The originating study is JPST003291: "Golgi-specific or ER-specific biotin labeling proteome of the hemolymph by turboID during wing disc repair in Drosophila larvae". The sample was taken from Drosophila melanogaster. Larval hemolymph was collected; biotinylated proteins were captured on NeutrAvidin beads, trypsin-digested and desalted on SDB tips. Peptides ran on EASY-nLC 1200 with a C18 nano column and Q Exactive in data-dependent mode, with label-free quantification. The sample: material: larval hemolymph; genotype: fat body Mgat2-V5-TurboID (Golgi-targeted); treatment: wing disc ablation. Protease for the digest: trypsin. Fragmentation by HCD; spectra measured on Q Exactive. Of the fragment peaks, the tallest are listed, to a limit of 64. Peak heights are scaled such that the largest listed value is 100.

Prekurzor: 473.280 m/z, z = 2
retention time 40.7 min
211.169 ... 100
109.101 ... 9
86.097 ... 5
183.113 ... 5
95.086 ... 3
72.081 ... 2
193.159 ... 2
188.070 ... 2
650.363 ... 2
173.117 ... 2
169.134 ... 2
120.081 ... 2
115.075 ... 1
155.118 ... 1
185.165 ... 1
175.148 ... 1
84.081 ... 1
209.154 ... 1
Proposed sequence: [+26.0157]-VGINIFTR (confidence 40%)
Measured neutral mass: 944.545 Da
Fragment assignments:
211.169 ... 100 <unknown>
109.101 ... 9 <unknown>
86.097 ... 5 <immonium L/I>
183.113 ... 5 <b2>
95.086 ... 3 <unknown>
72.081 ... 2 <immonium V>
193.159 ... 2 <unknown>
188.070 ... 2 <unknown>
650.363 ... 2 <y5>
173.117 ... 2 <unknown>
169.134 ... 2 <unknown>
120.081 ... 2 <immonium F>
115.075 ... 1 <unknown>
155.118 ... 1 <a2>
185.165 ... 1 <unknown>
175.148 ... 1 <unknown>
84.081 ... 1 <unknown>
209.154 ... 1 <unknown>